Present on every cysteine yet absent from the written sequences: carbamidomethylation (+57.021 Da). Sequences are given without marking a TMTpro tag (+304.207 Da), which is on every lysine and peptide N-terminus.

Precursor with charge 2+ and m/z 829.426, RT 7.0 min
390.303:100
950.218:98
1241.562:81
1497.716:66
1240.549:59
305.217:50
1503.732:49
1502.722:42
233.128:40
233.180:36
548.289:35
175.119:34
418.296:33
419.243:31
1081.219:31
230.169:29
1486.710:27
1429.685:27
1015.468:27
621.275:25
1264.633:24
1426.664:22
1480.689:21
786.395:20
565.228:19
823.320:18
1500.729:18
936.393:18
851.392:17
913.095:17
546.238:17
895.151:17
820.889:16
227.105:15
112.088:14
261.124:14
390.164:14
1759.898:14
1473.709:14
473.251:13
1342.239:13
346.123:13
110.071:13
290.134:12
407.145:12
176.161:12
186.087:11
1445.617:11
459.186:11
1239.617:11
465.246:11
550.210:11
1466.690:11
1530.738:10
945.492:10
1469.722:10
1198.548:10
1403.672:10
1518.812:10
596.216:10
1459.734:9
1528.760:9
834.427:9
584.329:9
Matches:
1. LPEYSSEEIMR | 99%
Modifications: only the fixed ones
Formula: C66[13C]7H117N15[15N]2O24S
Theoretical neutral mass: 1656.8354 Da
Bonds covered: 5 of 10
Species: Homo sapiens
Residues whose order the peaks leave open: P2-Y4, S5-E7, I9-M10
Peak annotations: 112.088: imm. R-17; 175.119: y1; 346.123: SEE internal; 390.164: PEY internal; 390.303: a1; 418.296: b1; 419.243: y3; 548.289: y4; 851.392: y7; 1240.549: y10; 1241.562: y10 M+1

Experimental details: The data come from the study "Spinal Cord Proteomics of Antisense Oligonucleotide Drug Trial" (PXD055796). Species sampled: Homo sapiens. Conditions of this sample: run type: fraction series; material: spinal cord tissue; extract: high-pH reversed-phase peptide fraction; fraction: 56. Protease used: trypsin. The measurements used Orbitrap Astral as the mass spectrometer and HCD for fragmentation.